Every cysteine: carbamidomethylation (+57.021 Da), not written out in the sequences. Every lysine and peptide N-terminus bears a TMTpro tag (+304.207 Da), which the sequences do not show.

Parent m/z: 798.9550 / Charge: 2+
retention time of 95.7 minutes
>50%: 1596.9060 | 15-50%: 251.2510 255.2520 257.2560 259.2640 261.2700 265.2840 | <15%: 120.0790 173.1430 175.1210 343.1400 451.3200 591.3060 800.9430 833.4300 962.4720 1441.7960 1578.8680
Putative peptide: NGDLEEALK (0.90)
Elemental formula: C57[13C]14H119N13[15N]4O23; Precursor mass error: -3.8 ppm; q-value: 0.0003; Source protein: DNA excision repair protein ERCC-6-like (Ercc6l, G3I0H1); Precursor neutral mass: 1595.895 Da; Residues the ladder does not order: N1-D3, L4-E5, A7-L8
Peaks accounted for: 451.3200 [y1] | 591.3060 [b3] | 833.4300 [b5] | 962.4720 [b6] | 1596.9060 [parent]

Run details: Species sampled: Cricetulus griseus. Sample conditions: run type: fraction series; strain: CHO-K1 GS; material: cells; extract: tryptic peptides, high pH reversed-phase fraction; fraction: fraction 1. Protein digestion was performed with trypsin. Instrument | timsTOF Pro.